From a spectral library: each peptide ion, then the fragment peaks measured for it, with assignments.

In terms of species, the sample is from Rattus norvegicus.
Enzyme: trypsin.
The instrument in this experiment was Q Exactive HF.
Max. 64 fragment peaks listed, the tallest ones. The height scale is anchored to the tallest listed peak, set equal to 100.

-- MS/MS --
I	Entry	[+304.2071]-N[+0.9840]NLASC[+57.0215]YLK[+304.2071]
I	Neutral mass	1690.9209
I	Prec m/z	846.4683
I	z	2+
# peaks
110.071(4.0)
120.081(1.9)
175.119(1.6)
212.103(4.7)
230.170(8.1)
232.177(1.8)
233.180(3.7)
305.215(8.7) intact tag
323.225(4.2)
388.288(2.0)
398.183(1.8)
418.299(6.9)
420.242(18.8) b1
424.288(4.0)
451.320(15.9) y1
452.283(13.4)
523.320(12.8)
548.374(20.6)
564.404(4.7) y2
566.363(2.1)
594.358(15.6)
605.395(11.9)
619.374(1.8) a3
647.369(3.5) b3
659.405(2.6)
665.395(11.4)
683.406(1.7)
718.406(4.9) b4
719.482(1.8)
727.466(4.2) y3
747.470(3.8)
757.454(2.5)
805.438(2.9) b5
887.498(4.0) y4
949.536(3.0)
965.468(3.1) b6
974.531(7.7) y5
1045.569(4.7) y6
1064.592(2.8)
1067.562(3.6)
1086.593(3.5)
1100.539(2.3) a7
1112.558(1.8)
1117.574(1.8)
1128.532(5.0) b7
1158.653(2.1) y7
1173.629(2.3)
1241.616(5.1) b8
1272.696(11.3) y8
1284.660(2.3)
1302.670(3.0)
1359.746(4.9)
1371.690(2.0)
1387.722(3.1)
1454.728(4.1)
1462.764(3.0)
1471.740(4.5)
1513.775(2.6)
1518.791(2.9)
1530.791(19.1)
1535.807(24.0)
1691.924(100.0) prec
1718.878(3.6)
2381.244(4.0)
Confidence: 0.99

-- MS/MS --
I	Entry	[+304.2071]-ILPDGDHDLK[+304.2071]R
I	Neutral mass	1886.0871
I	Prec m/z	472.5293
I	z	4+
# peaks
110.071(7.3) Imm-H
175.119(7.5) y1
185.092(3.4) int(PD-CO)
195.655(8.5)
213.087(5.0) int(PD)
230.170(3.2)
233.181(1.7)
248.194(1.4)
253.093(1.4) int(DH)
304.230(1.9)
305.215(19.7) intact tag
322.241(2.4)
323.225(2.2)
376.252(2.5)
385.135(2.1) int(PDGD)
389.301(1.6)
390.304(28.5) a1
417.296(4.9)
418.299(100.0) b1
425.141(2.0) int(DGDH)
451.320(3.0)
486.298(1.5)
503.388(3.1) a2
505.294(2.9)
508.341(2.1)
530.380(1.6)
531.383(32.5) b2
560.368(1.7)
565.388(2.0)
576.331(2.8)
637.222(2.8) int(PDGDHD)
720.505(11.9) y3
743.466(2.5) b4
811.455(1.6)
812.455(7.7)
815.465(2.4)
817.469(5.4)
835.535(5.8) y4
972.591(35.7) y5
983.504(1.4)
984.503(8.5)
987.515(4.2)
989.521(7.4)
1081.509(1.6)
1086.526(1.6)
1087.619(4.7) y6
1099.532(9.7)
1104.548(10.5)
1144.640(37.6) y7
1178.564(4.0)
1182.599(2.5)
1183.583(3.0)
1196.583(17.9)
1200.597(20.9)
1240.652(3.5)
1242.644(3.1) y8-NH3
1253.859(2.1)
1258.876(3.5)
1259.667(45.1) y8
1269.651(2.9)
1338.706(10.6) y9-H2O
1356.719(59.4) y9
1414.999(2.3)
1469.805(1.8) y10
Confidence: 0.99